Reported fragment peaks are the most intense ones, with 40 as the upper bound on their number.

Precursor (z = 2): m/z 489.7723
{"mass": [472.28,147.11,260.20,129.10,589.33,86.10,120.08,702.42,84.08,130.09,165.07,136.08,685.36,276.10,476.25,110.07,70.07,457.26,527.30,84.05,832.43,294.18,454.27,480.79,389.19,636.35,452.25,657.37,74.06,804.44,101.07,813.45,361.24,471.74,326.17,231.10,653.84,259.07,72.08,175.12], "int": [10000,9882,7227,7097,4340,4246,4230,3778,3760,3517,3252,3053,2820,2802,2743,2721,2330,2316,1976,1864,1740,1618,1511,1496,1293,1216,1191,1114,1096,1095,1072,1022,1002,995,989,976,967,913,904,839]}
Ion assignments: 147.11 y1 +K, 294.18 y2 +F, 452.25 y4 +SA, 527.30 b5, 685.36 b7 +SA, 832.43 b8 +F, 129.10 y1-18, 130.09 y1-17, 657.37 a7, 804.44 a8, 72.08 Imm-V, 84.08 Imm-K-17, 120.08 Imm-F
Suggested sequence: RVVGDSAFK [probable]
Monoisotopic mass: 977.5294 Da; Intensity explained: 38%; Backbone bonds with an ion: 3 of 8; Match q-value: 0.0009; From protein: ATP-dependent RNA helicase DBP7 (DBP7, P36120); Protein positions: 646-654; Taxon: Saccharomyces cerevisiae; Measured neutral mass: 977.530 Da

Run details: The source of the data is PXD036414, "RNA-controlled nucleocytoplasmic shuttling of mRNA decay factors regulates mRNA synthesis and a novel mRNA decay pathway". Taxonomy: Saccharomyces cerevisiae. Conditions of this sample: treatment: anti-FLAG pull-down (bait Xrn1-FLAG); extract: SDS-PAGE in-gel tryptic digest. Protease: trypsin. Tandem mass spectra were obtained on Q Exactive by means of HCD fragmentation.